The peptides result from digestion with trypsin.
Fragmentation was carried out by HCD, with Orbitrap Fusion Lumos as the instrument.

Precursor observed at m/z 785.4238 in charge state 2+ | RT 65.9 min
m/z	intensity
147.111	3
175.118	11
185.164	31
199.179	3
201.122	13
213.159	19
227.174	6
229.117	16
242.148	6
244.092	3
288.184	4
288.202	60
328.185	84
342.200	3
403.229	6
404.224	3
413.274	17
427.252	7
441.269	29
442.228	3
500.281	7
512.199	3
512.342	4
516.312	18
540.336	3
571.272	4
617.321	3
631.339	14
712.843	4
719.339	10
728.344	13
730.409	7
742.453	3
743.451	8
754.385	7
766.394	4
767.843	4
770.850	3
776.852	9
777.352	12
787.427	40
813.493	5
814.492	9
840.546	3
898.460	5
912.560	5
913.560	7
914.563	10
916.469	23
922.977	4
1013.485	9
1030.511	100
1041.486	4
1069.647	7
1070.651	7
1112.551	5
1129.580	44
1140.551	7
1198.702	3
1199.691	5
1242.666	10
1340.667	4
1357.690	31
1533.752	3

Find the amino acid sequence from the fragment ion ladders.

Precursor neutral mass is 1568.833 Da (m/z 785.4238, charge state 2+).

y ladder, starting at 19.018 for water plus a proton, read from the C-terminus:
y1 175.118: +156.100 = R
y2 288.202: +113.084 = L/I
y3 403.229: +115.027 = D
y4 516.312: +113.083 = L/I
y5 631.339: +115.027 = D
y6 730.409: +99.070 = V
y7 787.427: +57.018 = G
y8 916.469: +129.042 = E
y9 1030.511: +114.042 = N
y10 1129.580: +99.069 = V
y11 1242.666: +113.086 = L/I
y12 1357.690: +115.024 = D
Remaining mass between the last y ion and MH+: 212.15 = a mass that would fit L/I + V

Stepping through the b ions from the N-terminus, beginning from a proton (1.007):
b2 213.159: +212.152 = a mass that would fit L/I + V
b3 328.185: +115.026 = D
b4 441.269: +113.084 = L/I
b5 540.336: +99.067 = V

These steps get as far as {212.152}DLVNEGVDLDLR, leaving the gaps open. L stands for leucine or isoleucine, which have the same mass.

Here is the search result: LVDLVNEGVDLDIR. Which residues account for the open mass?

LV accounts for the 212.152 gap (calc. 212.152).
Peptide mass: 1568.841 Da (calculated).

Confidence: 99%
What each peak is: 175.118 y1; 288.202 y2; 403.229 y3; 516.312 y4; 631.339 y5; 730.409 y6; 787.427 y7; 916.469 y8; 1030.511 y9; 1129.580 y10; 1242.666 y11; 1357.690 y12; 213.159 b2; 328.185 b3; 441.269 b4; 540.336 b5; 898.460 y8-H2O; 1013.485 y9-NH3; 1112.551 y10-NH3; 1340.667 y12-NH3; 766.394 b7-NH3; 185.164 a2; 413.274 a4; 512.342 a5; 201.122 internal-DL-CO; 229.117 internal-DL; 244.092 internal-NE; 342.200 internal-LDI; 427.252 internal-VDLV; 442.228 internal-DLVN